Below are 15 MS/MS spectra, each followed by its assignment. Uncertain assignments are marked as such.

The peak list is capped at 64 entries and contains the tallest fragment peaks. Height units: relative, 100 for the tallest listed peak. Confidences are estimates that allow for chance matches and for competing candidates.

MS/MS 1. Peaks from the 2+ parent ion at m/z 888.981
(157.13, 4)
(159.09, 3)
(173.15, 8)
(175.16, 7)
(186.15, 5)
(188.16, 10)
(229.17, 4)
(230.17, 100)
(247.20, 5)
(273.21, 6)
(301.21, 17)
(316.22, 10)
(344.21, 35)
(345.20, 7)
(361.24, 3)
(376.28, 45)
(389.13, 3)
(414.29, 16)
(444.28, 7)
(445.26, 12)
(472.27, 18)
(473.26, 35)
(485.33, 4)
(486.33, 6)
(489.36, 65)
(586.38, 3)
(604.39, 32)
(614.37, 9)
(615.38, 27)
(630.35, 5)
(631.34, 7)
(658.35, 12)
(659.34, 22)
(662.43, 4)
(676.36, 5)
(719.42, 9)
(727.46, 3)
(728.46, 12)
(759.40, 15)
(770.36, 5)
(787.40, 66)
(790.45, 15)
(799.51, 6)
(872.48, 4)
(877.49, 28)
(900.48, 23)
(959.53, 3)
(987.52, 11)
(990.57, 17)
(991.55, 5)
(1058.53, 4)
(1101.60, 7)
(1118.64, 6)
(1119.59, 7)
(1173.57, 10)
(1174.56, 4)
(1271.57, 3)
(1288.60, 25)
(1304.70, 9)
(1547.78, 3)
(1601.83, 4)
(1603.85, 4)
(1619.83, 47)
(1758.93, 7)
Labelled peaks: 159.09 immonium W | 230.17 whole tag | 316.22 a1 | 344.21 b1 | 376.28 y1 | 389.13 internal SADD | 445.26 a2 | 473.26 b2 | 489.36 y2 | 586.38 y3-H2O | 604.39 y3 | 631.34 a3 | 659.34 b3 | 719.42 y4 | 759.40 a4 | 787.40 b4 | 790.45 y5 | 872.48 a5 | 877.49 y6 | 900.48 b5 | 987.52 b6 | 990.57 y7 | 1101.60 y8-NH3 | 1118.64 y8 | 1173.57 b8 | 1271.57 b9-NH3 | 1288.60 b9 | 1304.70 y9
First choice: [TMT6plex]-NQ[Deamidated]WQLSADDLK[TMT6plex] (leaning) / [TMT6plex]-N[Deamidated]QWQLSADDLK[TMT6plex] (doubtful)
Localization is not certain.

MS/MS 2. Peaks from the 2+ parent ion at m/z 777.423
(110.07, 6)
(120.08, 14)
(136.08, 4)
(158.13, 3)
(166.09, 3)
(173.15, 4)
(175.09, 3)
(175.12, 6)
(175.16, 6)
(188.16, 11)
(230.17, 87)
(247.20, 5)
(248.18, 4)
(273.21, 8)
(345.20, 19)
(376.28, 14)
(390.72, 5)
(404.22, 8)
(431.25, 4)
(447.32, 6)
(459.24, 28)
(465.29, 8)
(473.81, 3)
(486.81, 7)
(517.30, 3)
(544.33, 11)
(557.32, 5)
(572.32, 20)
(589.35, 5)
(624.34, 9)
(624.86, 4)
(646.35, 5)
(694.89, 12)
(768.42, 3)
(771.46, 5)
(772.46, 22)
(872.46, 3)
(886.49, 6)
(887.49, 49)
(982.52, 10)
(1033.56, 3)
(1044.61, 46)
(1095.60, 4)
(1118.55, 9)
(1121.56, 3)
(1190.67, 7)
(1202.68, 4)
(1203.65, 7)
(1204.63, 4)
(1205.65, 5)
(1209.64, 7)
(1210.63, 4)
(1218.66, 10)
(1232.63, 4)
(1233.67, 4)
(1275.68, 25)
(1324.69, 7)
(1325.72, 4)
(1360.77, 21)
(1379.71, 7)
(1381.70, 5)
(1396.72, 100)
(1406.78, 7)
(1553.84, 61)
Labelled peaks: 120.08 immonium F | 166.09 y1 | 230.17 whole tag | 345.20 b1 | 431.25 a2 | 459.24 b2 | 465.29 b4++ | 544.33 a3 | 572.32 b3 | 694.89 b8++ | 768.42 parent-H2O++ | 982.52 y6 | 1044.61 b5 | 1095.60 y7 | 1190.67 a6 | 1209.64 y8 | 1218.66 b6 | 1275.68 b7 | 1553.84 parent
First choice: [TMT6plex]-N[Deamidated]NLK[TMT6plex]DC[Propionamide]GLF (confident)
Modified residues: a TMT 6/10/11-plex tag on the N-terminus, deamidation on N1, a TMT 6/10/11-plex tag on K4 and propionamide on C6; Backbone bonds with an ion: 8 of 8

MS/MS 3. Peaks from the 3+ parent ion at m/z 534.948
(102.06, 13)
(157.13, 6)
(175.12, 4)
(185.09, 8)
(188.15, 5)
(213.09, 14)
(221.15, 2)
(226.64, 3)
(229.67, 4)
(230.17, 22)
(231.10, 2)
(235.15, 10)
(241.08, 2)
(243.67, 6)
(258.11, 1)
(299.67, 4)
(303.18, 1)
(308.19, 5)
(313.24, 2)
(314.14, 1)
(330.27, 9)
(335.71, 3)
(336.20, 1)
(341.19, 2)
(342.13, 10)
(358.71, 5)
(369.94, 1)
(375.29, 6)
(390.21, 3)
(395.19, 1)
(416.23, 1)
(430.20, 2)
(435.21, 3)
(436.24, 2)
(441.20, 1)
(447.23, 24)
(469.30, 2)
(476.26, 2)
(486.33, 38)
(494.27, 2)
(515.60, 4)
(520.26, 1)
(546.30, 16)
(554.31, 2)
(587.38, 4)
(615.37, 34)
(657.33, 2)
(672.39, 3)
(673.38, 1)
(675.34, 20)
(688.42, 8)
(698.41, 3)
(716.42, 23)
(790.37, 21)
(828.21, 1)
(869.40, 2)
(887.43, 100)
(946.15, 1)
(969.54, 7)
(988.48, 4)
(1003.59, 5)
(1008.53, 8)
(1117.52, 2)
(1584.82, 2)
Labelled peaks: 102.06 immonium E | 175.12 y1 | 185.09 internal PD-CO | 213.09 internal PD | 230.17 whole tag | 231.10 internal ET | 235.15 b2-NH3++ | 243.67 b2++ | 258.11 internal QE | 299.67 b3-NH3++ | 303.18 y2 | 308.19 b3++ | 314.14 internal TPD | 330.27 a1 | 342.13 internal PDE | 358.71 b4++ | 390.21 y3 | 430.20 y4-NH3 | 435.21 y8-H2O++ | 441.20 internal PDEV | 447.23 y4 | 469.30 b2-NH3 | 486.33 b2 | 520.26 b7-H2O++ | 546.30 y5 | 587.38 a3 | 615.37 b3 | 657.33 y6-H2O | 675.34 y6 | 688.42 a4 | 698.41 b4-H2O | 716.42 b4 | 790.37 y7 | 887.43 y8 | 988.48 y9 | 1117.52 y10
First choice: K[TMT6plex]QETPDEVGSQR (confident)
Modified residues: a TMT 6/10/11-plex tag on K1; Backbone bonds with an ion: 10 of 11

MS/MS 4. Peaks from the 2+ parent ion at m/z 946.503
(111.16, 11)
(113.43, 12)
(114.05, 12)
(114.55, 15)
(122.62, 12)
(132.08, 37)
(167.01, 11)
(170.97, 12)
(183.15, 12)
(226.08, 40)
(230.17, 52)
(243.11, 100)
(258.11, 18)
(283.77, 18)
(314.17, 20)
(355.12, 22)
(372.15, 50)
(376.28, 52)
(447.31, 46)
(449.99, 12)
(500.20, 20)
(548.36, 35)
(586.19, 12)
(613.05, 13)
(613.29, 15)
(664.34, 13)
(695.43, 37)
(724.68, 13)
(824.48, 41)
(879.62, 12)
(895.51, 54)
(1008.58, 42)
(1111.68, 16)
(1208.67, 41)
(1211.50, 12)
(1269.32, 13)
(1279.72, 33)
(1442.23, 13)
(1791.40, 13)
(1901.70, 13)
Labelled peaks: 226.08 b2-NH3 | 230.17 whole tag | 243.11 b2 | 258.11 internal QE | 314.17 internal AEL | 355.12 b3-NH3 | 372.15 b3 | 376.28 y1 | 447.31 y2 | 500.20 b4 | 548.36 y3 | 613.29 b5 | 695.43 y4 | 824.48 y5 | 895.51 y6 | 1008.58 y7 | 1208.67 y9 | 1279.72 y10
First choice: NQEQLAAELAEFTAK[TMT6plex] (confident)
Modified residues: a TMT 6/10/11-plex tag on K15; Backbone bonds with an ion: 12 of 14

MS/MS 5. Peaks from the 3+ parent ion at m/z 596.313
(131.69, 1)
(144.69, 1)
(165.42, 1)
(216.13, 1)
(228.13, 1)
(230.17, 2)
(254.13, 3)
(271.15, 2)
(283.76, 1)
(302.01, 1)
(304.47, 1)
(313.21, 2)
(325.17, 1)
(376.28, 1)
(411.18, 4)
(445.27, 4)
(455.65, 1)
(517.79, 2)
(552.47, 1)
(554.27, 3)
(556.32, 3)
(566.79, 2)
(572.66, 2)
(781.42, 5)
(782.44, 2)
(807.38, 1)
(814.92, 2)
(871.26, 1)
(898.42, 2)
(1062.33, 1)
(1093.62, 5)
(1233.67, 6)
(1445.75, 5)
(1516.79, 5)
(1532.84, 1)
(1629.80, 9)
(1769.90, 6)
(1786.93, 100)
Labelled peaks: 230.17 whole tag | 254.13 b2-NH3 | 271.15 b2 | 325.17 b3-NH3 | 376.28 y1 | 445.27 y5++ | 554.27 b5 | 898.42 b9 | 1233.67 y9 | 1445.75 y11 | 1516.79 y12 | 1786.93 parent
First choice: NRAPDSGAEVEREK[TMT6plex] (fairly confident)
Modified residues: a TMT 6/10/11-plex tag on K14; Backbone bonds with an ion: 5 of 13

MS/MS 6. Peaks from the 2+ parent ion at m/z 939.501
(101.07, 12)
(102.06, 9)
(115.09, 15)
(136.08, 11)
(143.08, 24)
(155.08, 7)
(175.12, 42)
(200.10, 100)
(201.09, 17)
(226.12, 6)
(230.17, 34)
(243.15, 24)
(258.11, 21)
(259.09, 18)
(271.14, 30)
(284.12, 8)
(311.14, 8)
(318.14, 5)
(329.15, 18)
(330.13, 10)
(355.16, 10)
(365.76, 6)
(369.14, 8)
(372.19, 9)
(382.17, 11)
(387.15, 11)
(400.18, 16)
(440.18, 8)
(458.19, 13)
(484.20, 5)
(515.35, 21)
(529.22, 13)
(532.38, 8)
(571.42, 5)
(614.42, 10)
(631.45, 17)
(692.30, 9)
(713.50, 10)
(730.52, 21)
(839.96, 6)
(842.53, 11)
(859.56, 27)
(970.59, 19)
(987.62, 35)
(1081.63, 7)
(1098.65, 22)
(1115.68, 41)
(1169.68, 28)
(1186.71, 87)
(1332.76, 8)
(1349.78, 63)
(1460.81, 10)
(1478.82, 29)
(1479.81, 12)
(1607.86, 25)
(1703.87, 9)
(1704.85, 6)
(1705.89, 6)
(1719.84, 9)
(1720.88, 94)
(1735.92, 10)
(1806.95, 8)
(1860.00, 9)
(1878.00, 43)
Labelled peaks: 101.07 immonium Q | 102.06 immonium E | 115.09 a2 | 136.08 immonium Y | 143.08 b2 | 175.12 y1 | 200.10 b3 | 201.09 internal AE | 230.17 whole tag | 243.15 a4 | 258.11 internal QE | 259.09 internal EE | 271.14 b4 | 329.15 internal AGAE | 330.13 internal AEE | 372.19 a5 | 382.17 b5-H2O | 387.15 internal GAEE | 400.18 b5 | 515.35 y2-NH3 | 529.22 b6 | 532.38 y2 | 614.42 y3-NH3 | 631.45 y3 | 692.30 b7 | 713.50 y4-NH3 | 730.52 y4 | 842.53 y5-NH3 | 859.56 y5 | 970.59 y6-NH3 | 987.62 y6 | 1098.65 y7-NH3 | 1115.68 y7 | 1169.68 y8-NH3 | 1186.71 y8 | 1332.76 y9-NH3 | 1349.78 y9 | 1460.81 y10-H2O | 1478.82 y10 | 1607.86 y11 | 1703.87 b14 | 1735.92 y13 | 1806.95 y14 | 1878.00 parent
First choice: AAGAEEYAQQEVVK[TMT6plex]R (confident)
Modified residues: a TMT 6/10/11-plex tag on K14; Backbone bonds with an ion: 14 of 14

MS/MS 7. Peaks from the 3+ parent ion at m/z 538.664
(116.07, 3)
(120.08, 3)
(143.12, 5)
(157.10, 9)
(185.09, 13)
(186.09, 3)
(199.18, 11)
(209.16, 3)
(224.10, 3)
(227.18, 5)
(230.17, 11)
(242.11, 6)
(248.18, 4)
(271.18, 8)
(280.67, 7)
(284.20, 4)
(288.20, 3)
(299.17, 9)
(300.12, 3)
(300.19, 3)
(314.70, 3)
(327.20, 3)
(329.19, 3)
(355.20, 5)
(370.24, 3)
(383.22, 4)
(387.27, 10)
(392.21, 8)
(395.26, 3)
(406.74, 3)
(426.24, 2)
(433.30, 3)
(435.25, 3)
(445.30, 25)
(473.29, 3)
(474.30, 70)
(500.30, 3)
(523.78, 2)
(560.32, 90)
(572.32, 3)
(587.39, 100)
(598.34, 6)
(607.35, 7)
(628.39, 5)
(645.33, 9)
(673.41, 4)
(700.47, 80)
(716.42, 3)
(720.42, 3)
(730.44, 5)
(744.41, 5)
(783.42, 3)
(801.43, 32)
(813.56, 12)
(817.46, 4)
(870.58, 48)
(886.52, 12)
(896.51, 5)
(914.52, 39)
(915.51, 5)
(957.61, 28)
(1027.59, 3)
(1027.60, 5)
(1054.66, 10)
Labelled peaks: 157.10 internal PS-CO | 185.09 internal PS | 199.18 internal LL-CO | 224.10 internal PSG-H2O | 227.18 internal LL | 230.17 whole tag | 242.11 internal PSG | 271.18 y2-NH3 | 280.67 b3++ | 284.20 internal GLL | 288.20 y2 | 300.12 internal DPS | 300.19 internal ISV | 329.19 b4++ | 355.20 internal PSGL | 370.24 y3-NH3 | 387.27 y3 | 392.21 b6-H2O++ | 445.30 b2 | 473.29 internal K[TMT6plex]D | 474.30 y4 | 560.32 b3 | 587.39 y5 | 700.47 y6 | 744.41 b5 | 783.42 b6-H2O | 801.43 b6 | 813.56 y7 | 870.58 y8 | 886.52 a7 | 896.51 b7-H2O | 914.52 b7 | 957.61 y9 | 1027.60 b8 | 1054.66 y10
First choice: SK[TMT6plex]DPSGLLISVIR (confident)
Modified residues: a TMT 6/10/11-plex tag on K2; Backbone bonds with an ion: 10 of 12

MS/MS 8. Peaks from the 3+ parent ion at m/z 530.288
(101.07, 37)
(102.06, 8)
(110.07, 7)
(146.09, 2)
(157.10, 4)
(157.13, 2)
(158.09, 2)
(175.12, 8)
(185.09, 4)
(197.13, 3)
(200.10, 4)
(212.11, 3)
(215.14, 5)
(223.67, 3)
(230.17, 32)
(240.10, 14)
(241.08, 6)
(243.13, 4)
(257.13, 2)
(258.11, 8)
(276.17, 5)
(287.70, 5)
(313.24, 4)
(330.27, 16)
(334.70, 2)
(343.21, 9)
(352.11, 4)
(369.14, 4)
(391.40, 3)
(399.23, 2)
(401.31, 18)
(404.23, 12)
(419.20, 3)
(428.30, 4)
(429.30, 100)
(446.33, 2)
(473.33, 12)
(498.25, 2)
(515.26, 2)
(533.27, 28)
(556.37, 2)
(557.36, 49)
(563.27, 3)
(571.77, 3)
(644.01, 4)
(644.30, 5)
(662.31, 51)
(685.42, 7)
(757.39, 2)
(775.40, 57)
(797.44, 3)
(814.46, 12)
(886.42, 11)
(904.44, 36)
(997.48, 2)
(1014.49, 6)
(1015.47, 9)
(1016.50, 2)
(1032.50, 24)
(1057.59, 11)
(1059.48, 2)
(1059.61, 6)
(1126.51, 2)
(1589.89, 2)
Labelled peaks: 101.07 immonium Q | 102.06 immonium E | 158.09 y1-NH3 | 175.12 y1 | 200.10 internal AQ | 215.14 internal EL-CO | 230.17 whole tag | 240.10 internal QE-H2O | 243.13 internal EL | 257.13 internal QQ | 258.11 internal QE | 276.17 y2 | 330.27 a1 | 334.70 b4-NH3++ | 343.21 b4++ | 399.23 b5-NH3++ | 401.31 a2 | 404.23 y3 | 429.30 b2 | 533.27 y4 | 557.36 b3 | 571.77 y9-H2O++ | 644.30 y5-H2O | 662.31 y5 | 685.42 b4 | 757.39 y6-H2O | 775.40 y6 | 797.44 b5-NH3 | 814.46 b5 | 886.42 y7-H2O | 904.44 y7 | 1014.49 y8-H2O | 1015.47 y8-NH3 | 1032.50 y8
First choice: K[TMT6plex]AQQELEEQTR (confident)
Modified residues: a TMT 6/10/11-plex tag on K1; Backbone bonds with an ion: 9 of 10

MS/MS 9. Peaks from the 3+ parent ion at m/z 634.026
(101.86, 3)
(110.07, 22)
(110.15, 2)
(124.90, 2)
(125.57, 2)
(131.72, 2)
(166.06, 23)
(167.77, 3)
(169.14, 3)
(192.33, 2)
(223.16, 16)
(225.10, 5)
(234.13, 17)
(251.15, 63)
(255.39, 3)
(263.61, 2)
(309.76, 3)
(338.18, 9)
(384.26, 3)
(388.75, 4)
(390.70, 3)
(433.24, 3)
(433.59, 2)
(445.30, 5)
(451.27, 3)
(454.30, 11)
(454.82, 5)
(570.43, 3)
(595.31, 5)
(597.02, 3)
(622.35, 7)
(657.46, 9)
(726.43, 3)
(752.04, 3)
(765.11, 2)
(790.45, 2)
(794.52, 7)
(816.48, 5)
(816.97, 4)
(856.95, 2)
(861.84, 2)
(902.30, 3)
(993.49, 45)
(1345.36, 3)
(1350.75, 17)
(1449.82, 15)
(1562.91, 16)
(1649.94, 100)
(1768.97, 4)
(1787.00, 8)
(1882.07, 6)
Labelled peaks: 110.07 immonium H | 223.16 a2 | 225.10 internal HS | 251.15 b2 | 338.18 b3 | 445.30 b6-H2O++ | 451.27 b4 | 454.30 b6++ | 595.31 y4 | 657.46 internal SLVK[TMT6plex] | 816.97 y12-NH3++ | 993.49 y8 | 1350.75 y9 | 1449.82 y10 | 1562.91 y11 | 1649.94 y12 | 1787.00 y13
First choice: LHSLVK[TMT6plex]PSVDFVC[Propionamide]R (confident)
Modified residues: a TMT 6/10/11-plex tag on K6 and propionamide on C13; Backbone bonds with an ion: 7 of 13

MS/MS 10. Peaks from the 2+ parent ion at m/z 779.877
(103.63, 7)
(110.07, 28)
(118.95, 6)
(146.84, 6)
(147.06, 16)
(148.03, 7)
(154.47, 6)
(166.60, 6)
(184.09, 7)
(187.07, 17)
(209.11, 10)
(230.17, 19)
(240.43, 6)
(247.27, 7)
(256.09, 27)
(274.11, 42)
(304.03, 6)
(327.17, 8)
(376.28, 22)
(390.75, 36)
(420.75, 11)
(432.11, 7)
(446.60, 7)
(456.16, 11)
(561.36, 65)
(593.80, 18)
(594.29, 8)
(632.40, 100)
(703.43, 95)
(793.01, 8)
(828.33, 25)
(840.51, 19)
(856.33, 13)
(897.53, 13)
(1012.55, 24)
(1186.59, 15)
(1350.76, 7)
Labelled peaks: 110.07 immonium H | 187.07 b2 | 209.11 internal HA | 230.17 whole tag | 256.09 b3-H2O | 274.11 b3 | 376.28 y1 | 420.75 y6++ | 561.36 y3 | 593.80 y9++ | 632.40 y4 | 703.43 y5 | 828.33 a8 | 840.51 y6 | 856.33 b8 | 897.53 y7 | 1012.55 y8 | 1186.59 y9
First choice: ADSVC[Propionamide]DGHAAGQK[TMT6plex] (confident)
Modified residues: propionamide on C5 and a TMT 6/10/11-plex tag on K13; Backbone bonds with an ion: 10 of 12

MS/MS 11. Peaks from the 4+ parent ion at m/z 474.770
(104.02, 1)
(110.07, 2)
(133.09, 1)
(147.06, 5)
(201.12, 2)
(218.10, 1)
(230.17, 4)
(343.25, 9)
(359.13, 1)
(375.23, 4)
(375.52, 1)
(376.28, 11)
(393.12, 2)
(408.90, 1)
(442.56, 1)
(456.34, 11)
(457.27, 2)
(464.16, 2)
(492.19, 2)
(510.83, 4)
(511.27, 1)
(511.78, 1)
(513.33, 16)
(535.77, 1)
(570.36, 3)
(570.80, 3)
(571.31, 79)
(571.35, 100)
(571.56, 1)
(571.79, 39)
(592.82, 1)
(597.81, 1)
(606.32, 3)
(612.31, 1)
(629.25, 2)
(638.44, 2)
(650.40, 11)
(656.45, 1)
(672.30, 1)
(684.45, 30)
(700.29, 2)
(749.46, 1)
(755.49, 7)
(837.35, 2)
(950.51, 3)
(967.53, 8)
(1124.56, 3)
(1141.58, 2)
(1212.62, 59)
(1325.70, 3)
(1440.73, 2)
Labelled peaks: 110.07 immonium H | 230.17 whole tag | 343.25 b1 | 375.23 y4++ | 376.28 y1 | 456.34 b2 | 464.16 internal AC[Propionamide]W[Dioxidation] | 492.19 internal C[Propionamide]W[Dioxidation]V | 513.33 y2 | 629.25 internal C[Propionamide]W[Dioxidation]VH | 650.40 y3 | 656.45 a4 | 684.45 b4 | 749.46 y4 | 755.49 b5 | 950.51 y5-NH3 | 967.53 y5 | 1124.56 y6-NH3 | 1141.58 y6 | 1212.62 y7 | 1325.70 y8 | 1440.73 y9
First choice: [TMT6plex]-ILDIAC[Propionamide]W[Dioxidation]VHHK[TMT6plex] (fairly confident)
Modified residues: a TMT 6/10/11-plex tag on the N-terminus, propionamide on C6, dioxidation on W7 and a TMT 6/10/11-plex tag on K11; Backbone bonds with an ion: 10 of 10

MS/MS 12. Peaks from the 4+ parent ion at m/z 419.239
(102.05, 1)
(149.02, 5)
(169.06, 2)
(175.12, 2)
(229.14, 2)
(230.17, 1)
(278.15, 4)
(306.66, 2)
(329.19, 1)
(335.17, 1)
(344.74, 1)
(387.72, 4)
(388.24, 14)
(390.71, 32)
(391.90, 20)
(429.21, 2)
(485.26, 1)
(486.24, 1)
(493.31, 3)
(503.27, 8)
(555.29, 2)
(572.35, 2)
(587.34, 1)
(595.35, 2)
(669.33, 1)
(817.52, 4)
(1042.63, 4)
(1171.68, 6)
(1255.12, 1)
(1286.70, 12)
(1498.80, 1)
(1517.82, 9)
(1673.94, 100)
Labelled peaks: 102.05 immonium E | 175.12 y1 | 230.17 whole tag | 344.74 b2++ | 388.24 y3 | 429.21 y8++ | 485.26 y4-H2O | 486.24 y4-NH3 | 493.31 b5++ | 503.27 y4 | 817.52 b3 | 1042.63 b6 | 1171.68 b7 | 1286.70 b8 | 1673.94 parent
First choice: [TMT6plex]-TK[TMT6plex]EPAGEN[Deamidated]GRR (confident)
Modified residues: a TMT 6/10/11-plex tag on the N-terminus, a TMT 6/10/11-plex tag on K2 and deamidation on N8; Backbone bonds with an ion: 7 of 10

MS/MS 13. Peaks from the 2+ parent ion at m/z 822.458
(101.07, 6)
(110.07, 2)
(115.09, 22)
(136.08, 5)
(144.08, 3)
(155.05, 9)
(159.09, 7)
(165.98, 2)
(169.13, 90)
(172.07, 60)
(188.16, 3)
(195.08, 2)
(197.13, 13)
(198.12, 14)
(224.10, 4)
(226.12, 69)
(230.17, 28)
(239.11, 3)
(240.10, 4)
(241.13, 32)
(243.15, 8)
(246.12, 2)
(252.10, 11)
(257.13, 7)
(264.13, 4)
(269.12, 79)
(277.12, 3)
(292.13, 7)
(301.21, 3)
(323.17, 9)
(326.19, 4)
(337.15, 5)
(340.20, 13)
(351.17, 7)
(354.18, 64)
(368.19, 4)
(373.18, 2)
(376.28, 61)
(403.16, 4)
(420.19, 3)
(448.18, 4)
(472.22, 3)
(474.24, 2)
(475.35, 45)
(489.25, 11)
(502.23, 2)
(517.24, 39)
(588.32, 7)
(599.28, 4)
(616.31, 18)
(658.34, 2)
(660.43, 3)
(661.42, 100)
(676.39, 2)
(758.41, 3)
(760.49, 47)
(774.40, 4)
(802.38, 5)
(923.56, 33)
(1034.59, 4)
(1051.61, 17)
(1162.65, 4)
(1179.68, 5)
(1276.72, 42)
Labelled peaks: 101.07 immonium Q | 136.08 immonium Y | 144.08 a2 | 155.05 b2-NH3 | 159.09 immonium W | 169.13 internal PV-CO | 172.07 b2 | 197.13 internal PV | 198.12 internal PQ-CO | 226.12 internal PQ | 230.17 whole tag | 241.13 a3 | 252.10 b3-NH3 | 257.13 internal QQ | 264.13 internal QY-CO | 269.12 b3 | 292.13 internal QY | 340.20 a4 | 351.17 b4-NH3 | 354.18 internal PQQ | 368.19 b4 | 376.28 y1 | 420.19 internal QQY | 475.35 y2 | 517.24 internal PQQY | 616.31 internal PQQYV | 661.42 y3 | 760.49 y4 | 802.38 internal PQQYVW | 923.56 y5 | 1034.59 y6-NH3 | 1051.61 y6 | 1162.65 y7-NH3 | 1179.68 y7 | 1276.72 y8
First choice: GNPVPQQYVWVK[TMT6plex] (confident)
Modified residues: a TMT 6/10/11-plex tag on K12; Backbone bonds with an ion: 10 of 11

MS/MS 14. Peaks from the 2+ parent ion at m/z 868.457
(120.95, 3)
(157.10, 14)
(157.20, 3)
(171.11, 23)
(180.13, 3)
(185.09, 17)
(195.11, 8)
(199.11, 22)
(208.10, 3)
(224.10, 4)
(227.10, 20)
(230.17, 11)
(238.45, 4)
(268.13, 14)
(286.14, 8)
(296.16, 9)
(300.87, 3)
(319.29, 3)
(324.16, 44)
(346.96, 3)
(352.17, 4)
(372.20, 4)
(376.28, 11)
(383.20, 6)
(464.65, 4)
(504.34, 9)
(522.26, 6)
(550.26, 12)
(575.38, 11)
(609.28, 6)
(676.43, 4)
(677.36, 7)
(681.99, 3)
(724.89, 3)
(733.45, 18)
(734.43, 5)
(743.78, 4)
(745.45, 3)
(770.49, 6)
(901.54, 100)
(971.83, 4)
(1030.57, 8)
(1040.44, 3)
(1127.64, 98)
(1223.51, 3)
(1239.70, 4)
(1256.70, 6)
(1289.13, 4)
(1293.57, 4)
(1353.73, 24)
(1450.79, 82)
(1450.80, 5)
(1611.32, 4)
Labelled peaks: 157.10 internal PS-CO | 171.11 a2 | 185.09 internal PS | 195.11 internal PP | 199.11 b2 | 227.10 internal PE | 230.17 whole tag | 268.13 b3-H2O | 286.14 b3 | 324.16 internal PPE | 376.28 y1 | 383.20 b4 | 504.34 y2 | 550.26 internal PPEPE | 575.38 y3 | 609.28 b6 | 676.43 y4 | 677.36 y11++ | 733.45 y5 | 901.54 y7 | 1030.57 y8 | 1127.64 y9 | 1353.73 y11 | 1450.79 y12
First choice: TPSPPEPEPAGTAQK[TMT6plex] (confident)
Modified residues: a TMT 6/10/11-plex tag on K15; Backbone bonds with an ion: 11 of 14

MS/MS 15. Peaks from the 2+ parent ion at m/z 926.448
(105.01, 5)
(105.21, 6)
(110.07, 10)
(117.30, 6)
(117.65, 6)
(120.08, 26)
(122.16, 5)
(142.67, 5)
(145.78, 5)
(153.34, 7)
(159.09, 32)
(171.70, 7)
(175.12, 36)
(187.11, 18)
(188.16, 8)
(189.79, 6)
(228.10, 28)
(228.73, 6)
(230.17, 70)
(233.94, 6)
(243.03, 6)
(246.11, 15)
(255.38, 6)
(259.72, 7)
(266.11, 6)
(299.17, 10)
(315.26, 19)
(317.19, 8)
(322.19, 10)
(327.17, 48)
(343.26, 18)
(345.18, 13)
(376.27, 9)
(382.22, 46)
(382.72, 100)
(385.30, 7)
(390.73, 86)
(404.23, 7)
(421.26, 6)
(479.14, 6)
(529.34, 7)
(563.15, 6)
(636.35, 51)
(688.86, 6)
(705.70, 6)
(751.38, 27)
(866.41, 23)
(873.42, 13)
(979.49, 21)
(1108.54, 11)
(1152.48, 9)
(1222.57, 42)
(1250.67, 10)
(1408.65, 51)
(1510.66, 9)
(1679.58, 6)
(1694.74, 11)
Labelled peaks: 120.08 immonium F | 159.09 immonium W | 175.12 y1 | 187.11 b2 | 228.10 internal SGT-H2O | 246.11 internal SGT | 317.19 a4 | 322.19 y2 | 327.17 b4-H2O | 345.18 b4 | 404.23 y3-NH3 | 421.26 y3 | 636.35 y5 | 751.38 y6 | 866.41 y7 | 873.42 b8 | 979.49 y8 | 1108.54 y9 | 1222.57 y10 | 1408.65 y11
First choice: VSGTVWNEIDDSQVFR (confident)
Modified residues: none; Backbone bonds with an ion: 12 of 15

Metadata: Organism(s): Mus musculus. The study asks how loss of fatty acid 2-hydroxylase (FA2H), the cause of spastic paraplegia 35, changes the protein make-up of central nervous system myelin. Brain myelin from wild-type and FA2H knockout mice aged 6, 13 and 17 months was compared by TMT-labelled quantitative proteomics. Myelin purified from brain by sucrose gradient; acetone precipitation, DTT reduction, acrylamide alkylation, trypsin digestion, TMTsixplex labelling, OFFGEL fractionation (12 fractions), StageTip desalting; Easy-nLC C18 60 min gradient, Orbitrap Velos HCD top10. The enzyme used for digestion was trypsin. Instrument of acquisition: LTQ Orbitrap Velos. The peak lists were processed by MaxQuant, which moves fragments of known charge to their 1+ m/z.